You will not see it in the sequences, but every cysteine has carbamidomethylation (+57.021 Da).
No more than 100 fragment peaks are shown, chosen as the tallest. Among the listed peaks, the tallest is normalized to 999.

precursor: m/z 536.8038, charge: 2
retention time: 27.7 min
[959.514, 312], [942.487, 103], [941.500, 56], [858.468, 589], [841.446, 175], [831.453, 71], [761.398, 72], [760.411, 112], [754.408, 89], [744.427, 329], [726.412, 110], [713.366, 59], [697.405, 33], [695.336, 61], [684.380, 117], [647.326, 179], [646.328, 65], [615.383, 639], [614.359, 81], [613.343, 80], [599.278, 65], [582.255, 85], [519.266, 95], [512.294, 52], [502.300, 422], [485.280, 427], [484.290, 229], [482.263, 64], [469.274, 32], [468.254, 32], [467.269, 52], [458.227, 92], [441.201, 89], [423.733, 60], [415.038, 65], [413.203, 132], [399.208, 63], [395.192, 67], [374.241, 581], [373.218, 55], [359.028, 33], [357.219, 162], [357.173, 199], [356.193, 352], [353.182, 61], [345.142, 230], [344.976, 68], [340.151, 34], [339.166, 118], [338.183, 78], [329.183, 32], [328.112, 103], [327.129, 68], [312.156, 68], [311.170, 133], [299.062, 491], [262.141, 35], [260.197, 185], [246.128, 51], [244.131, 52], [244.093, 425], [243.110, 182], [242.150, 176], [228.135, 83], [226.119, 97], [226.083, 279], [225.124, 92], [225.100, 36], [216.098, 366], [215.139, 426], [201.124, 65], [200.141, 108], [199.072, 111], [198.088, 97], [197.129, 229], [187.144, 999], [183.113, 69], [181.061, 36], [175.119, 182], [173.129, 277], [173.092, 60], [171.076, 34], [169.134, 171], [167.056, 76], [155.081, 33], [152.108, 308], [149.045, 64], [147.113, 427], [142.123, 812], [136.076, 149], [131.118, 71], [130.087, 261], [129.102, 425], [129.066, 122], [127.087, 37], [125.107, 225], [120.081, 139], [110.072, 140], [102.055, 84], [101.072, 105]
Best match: LTNELQNLK (secure)
Modified residues: none
Molecular formula: C46H81N13O16
Monoisotopic mass: 1071.5924 Da
Precursor error: +0.6 ppm
Explained intensity: 57%
Cleavages seen: 8 of 8
Organism: Homo sapiens
Assignments: y1 +K at 147.113, y2 +L at 260.197, y3 +N at 374.241, y4 +Q at 502.300, y5 +L at 615.383, y6 +E at 744.427, y7 +N at 858.468, y8 +T at 959.514, b2 +LT at 215.139, b3 +N at 329.183, b4 +E at 458.227, y1-H2O at 129.102, y1-NH3 at 130.087, y4-H2O at 484.290, y6-H2O at 726.412, y7-NH3 at 841.446, y8-H2O at 941.500, y8-NH3 at 942.487, b2-H2O at 197.129, b3-H2O at 311.170, b3-NH3 at 312.156, b4-NH3 at 441.201, a2 at 187.144, int TN-H2O at 198.088, int NL-CO at 200.141, int TN at 216.098, int NE-H2O at 226.083, int NL at 228.135, int LQ at 242.150, int QN at 243.110, int NE at 244.093, int TNE-H2O at 327.129, int TNE at 345.142, int LQN at 356.193, int LQNL at 469.274, Q immonium at 101.072, E immonium at 102.055

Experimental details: Source organism: Homo sapiens. The sample: material: ejaculated spermatozoa. Protein digestion was performed with trypsin. Peptides were fragmented with HCD.